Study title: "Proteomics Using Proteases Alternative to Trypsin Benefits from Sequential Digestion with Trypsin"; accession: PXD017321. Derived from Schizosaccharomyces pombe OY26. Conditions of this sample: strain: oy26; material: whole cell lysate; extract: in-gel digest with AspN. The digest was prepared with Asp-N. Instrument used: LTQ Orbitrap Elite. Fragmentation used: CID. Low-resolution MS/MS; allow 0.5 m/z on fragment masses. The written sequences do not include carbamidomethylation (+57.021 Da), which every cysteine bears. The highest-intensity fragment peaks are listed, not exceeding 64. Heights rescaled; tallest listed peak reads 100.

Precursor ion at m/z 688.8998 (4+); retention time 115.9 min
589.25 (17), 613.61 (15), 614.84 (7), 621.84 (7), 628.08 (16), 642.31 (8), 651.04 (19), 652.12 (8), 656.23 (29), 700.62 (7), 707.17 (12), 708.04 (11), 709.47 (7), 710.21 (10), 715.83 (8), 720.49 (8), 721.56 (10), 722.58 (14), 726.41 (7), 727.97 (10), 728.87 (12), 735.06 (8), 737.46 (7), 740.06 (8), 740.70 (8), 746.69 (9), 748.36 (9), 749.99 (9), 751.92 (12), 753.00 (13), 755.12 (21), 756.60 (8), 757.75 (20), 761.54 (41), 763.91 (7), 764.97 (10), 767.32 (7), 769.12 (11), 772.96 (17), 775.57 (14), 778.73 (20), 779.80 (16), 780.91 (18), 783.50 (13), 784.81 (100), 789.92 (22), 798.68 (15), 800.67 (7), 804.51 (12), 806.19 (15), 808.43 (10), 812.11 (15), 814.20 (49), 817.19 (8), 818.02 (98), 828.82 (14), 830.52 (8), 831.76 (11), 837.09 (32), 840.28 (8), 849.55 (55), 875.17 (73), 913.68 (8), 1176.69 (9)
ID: DKVTPASISKVVSSLLAKPASTVAVGNL [0.75]
Measured neutral mass: 2751.570 Da
Fragment assignments:
814.20: y17^2
613.61: b12^2
700.62: b14^2
784.81: b24^3